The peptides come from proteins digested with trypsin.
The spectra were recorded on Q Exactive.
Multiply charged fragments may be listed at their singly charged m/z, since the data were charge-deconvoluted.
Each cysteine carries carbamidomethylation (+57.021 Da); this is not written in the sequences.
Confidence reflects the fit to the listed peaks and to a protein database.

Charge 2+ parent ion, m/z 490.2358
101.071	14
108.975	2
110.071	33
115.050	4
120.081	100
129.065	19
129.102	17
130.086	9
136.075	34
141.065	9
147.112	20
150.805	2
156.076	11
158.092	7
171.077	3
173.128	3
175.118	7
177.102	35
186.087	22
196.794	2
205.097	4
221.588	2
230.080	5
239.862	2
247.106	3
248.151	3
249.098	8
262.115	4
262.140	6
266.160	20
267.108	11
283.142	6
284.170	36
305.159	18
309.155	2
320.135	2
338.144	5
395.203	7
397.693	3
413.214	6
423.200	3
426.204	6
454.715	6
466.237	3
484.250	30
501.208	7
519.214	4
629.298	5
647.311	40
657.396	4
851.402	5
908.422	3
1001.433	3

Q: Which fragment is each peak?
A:
y1 +K 147.112
y2 +H 284.170
y3 +E 413.214
y4 +A 484.250
y5 +Y 647.311
y6^2 +F 397.693
y7 +G 851.402
y7^2 426.204
y8 +G 908.422
y8^2 454.715
b2 +AG 129.065
b3 +G 186.087
y1-H2O 129.102
y1-NH3 130.086
y2-H2O 266.160
y3-H2O 395.203
y4-H2O 466.237
y5-H2O 629.298
a2 101.071
a3 158.092
int GG 115.050
int GF-CO 177.102
int GF 205.097
int EH-H2O 249.098
int EH 267.108
int AEH-H2O 320.135
int AEH 338.144
int YAEH 501.208
immonium H 110.071
immonium F 120.081
immonium Y 136.075

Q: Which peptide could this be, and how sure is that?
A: AGGFYAEHK
Confidence: 99%

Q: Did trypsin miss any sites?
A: Zero.

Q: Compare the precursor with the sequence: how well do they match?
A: The mass error is +1.1 ppm, as the calculated m/z is 490.2352.